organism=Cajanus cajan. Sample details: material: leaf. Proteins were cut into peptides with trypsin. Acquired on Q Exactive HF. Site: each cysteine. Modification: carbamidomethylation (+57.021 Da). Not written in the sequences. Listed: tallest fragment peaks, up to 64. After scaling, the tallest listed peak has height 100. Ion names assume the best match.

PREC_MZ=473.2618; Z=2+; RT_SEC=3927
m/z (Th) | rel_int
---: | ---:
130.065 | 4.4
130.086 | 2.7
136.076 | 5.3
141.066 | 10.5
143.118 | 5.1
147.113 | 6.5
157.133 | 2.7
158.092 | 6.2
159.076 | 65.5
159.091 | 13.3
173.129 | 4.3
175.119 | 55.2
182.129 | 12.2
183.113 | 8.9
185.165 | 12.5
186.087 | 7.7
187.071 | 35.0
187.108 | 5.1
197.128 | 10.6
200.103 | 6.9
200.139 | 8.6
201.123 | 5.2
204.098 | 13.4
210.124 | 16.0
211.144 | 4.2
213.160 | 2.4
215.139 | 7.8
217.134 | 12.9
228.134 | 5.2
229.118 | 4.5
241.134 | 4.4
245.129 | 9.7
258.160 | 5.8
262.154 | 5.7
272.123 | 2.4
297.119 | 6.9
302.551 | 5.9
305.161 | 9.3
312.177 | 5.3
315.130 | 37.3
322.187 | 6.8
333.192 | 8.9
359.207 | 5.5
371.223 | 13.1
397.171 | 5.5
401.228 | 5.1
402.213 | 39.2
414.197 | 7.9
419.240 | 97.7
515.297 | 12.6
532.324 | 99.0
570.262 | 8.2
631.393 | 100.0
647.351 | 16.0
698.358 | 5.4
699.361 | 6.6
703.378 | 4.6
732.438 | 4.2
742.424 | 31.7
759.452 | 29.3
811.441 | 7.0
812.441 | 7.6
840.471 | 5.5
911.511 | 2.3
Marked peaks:
| m/z | ion |
|---|---|
| 175.119 | y1 +R |
| 322.187 | y2 +F |
| 419.240 | y3 +P |
| 532.324 | y4 +L |
| 631.393 | y5 +V |
| 759.452 | y6 +Q |
| 187.071 | b2 +DA |
| 315.130 | b3 +Q |
| 414.197 | b4 +V |
| 158.092 | y1-NH3 |
| 305.161 | y2-NH3 |
| 401.228 | y3-H2O |
| 402.213 | y3-NH3 |
| 515.297 | y4-NH3 |
| 742.424 | y6-NH3 |
| 297.119 | b3-H2O |
| 397.171 | b4-NH3 |
| 159.076 | a2 |
| 185.165 | int(VL-CO) |
| 200.103 | int(AQ) |
| 200.139 | int(QV-CO) |
| 211.144 | int(LP) |
| 213.160 | int(VL) |
| 217.134 | int(PF-CO) |
| 228.134 | int(QV) |
| 245.129 | int(PF) |
Proposed peptide: DAQVLPFR - almost certain, 99%
Theoretical neutral mass: 944.5080 Da; Intensity explained: 72%; Bonds covered: 6 of 7; Observed mass: 944.509 Da; Order taken from the database: D1-A2